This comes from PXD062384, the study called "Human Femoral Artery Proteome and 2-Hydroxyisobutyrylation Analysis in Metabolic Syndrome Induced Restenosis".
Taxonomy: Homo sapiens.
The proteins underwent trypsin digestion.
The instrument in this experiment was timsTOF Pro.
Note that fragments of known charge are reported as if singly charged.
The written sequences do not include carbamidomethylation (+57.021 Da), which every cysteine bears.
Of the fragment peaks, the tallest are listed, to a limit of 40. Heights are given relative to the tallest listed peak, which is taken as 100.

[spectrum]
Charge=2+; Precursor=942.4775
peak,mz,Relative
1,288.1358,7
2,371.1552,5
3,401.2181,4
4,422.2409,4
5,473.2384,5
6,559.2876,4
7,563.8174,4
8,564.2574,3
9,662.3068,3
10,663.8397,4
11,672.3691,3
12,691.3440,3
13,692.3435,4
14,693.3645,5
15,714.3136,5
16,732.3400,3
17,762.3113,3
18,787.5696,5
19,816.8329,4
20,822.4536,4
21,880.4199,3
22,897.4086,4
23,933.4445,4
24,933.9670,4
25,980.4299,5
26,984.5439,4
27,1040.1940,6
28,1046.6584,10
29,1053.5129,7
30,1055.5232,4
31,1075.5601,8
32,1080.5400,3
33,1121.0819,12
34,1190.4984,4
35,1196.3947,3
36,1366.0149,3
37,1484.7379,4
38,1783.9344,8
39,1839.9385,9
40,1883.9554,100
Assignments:
ion	m/z
y3+	422.2409
y6+	691.3440
b2+	288.1358
b3+	401.2181
b8+	880.4199
b10+	1080.5400
precursor-NH3++	933.9670
precursor+	1883.9554
Top candidate: TWIEGLTGLSIGPDFQK with a sodium ion in place of a proton (+21.982 Da); the site is not settled - possible
Precursor neutral mass: 1882.940 Da